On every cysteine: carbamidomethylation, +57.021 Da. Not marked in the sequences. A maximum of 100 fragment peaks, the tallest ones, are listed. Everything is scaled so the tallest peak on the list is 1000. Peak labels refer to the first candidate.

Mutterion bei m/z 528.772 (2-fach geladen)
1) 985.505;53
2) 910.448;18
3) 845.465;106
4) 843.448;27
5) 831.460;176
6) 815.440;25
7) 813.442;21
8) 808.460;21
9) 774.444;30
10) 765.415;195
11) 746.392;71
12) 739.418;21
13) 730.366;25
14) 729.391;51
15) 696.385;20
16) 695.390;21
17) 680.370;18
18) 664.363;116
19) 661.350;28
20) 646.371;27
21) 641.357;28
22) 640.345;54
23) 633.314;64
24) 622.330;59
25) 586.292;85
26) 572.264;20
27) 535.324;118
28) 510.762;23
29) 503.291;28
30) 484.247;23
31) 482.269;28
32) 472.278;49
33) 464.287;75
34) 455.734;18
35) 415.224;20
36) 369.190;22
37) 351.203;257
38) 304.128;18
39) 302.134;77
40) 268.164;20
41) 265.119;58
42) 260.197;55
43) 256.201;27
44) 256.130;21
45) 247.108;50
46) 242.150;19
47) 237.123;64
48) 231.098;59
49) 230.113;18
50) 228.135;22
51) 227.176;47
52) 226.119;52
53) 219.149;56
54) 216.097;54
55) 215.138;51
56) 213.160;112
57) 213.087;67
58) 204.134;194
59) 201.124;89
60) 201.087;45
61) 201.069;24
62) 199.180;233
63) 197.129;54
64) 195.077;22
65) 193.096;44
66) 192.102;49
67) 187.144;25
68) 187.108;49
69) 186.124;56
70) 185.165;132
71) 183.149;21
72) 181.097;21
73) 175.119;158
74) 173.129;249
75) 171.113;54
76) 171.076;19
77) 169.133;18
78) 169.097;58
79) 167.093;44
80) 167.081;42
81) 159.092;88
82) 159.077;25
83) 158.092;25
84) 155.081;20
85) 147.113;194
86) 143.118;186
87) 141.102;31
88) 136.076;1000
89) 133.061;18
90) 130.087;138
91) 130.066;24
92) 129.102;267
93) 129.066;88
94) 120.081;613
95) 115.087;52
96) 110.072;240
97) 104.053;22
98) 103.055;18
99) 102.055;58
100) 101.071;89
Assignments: {"147.113": "y1 +K", "204.134": "y2 +G", "351.203": "y3 +F", "464.287": "y4 +L", "535.324": "y5 +A", "268.164": "y5^2", "664.363": "y6 +E", "765.415": "y7 +T", "985.505": "y9 +GY", "129.066": "b2 +AG", "129.102": "y1-18", "130.087": "y1-17", "186.124": "y2-18", "187.108": "y2-17", "455.734": "y8-18^2", "484.247": "y9-18^2", "101.071": "a2", "201.087": "EA internal", "213.087": "TE-18 internal", "231.098": "TE internal", "237.123": "YT-28 internal", "247.108": "YT-18 internal", "265.119": "YT internal", "302.134": "TEA internal", "102.055": "immonium E", "120.081": "immonium F", "136.076": "immonium Y"}
Leading candidate: AGYTEALFGK (almost certain, 99%)
Modified residues: none; Monoisotopic mass: 1055.5288 Da; Cleavages seen: 9 of 9; Neutral mass: 1055.529 Da

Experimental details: For digestion, trypsin was used. MS/MS on Q Exactive HF, fragmentation by HCD.